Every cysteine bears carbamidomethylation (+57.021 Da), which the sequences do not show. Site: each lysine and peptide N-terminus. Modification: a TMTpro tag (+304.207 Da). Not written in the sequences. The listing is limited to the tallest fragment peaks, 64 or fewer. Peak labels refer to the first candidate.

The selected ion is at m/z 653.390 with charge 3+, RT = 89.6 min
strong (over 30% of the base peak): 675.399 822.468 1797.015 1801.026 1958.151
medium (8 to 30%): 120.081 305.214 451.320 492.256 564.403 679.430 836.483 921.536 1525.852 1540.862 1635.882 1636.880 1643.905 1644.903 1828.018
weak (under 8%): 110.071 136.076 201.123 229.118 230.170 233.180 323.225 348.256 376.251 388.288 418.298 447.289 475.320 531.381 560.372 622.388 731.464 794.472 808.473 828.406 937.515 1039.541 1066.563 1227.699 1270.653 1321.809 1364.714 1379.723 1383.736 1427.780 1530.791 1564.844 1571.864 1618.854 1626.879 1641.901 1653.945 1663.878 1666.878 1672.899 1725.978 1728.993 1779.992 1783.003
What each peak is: no assignments
Call: no confident match
Precursor neutral mass: 1957.148 Da

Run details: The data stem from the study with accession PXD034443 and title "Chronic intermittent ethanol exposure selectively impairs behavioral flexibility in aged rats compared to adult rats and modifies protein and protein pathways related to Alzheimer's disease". The sample was prepared from Rattus norvegicus. Conditions of this sample: material: hippocampus; time: aged (70 weeks old at start); tmt mix: ethanol gavage and water gavage rats; fraction: 21. The enzyme used for digestion was trypsin. Acquisition was done on Q Exactive HF.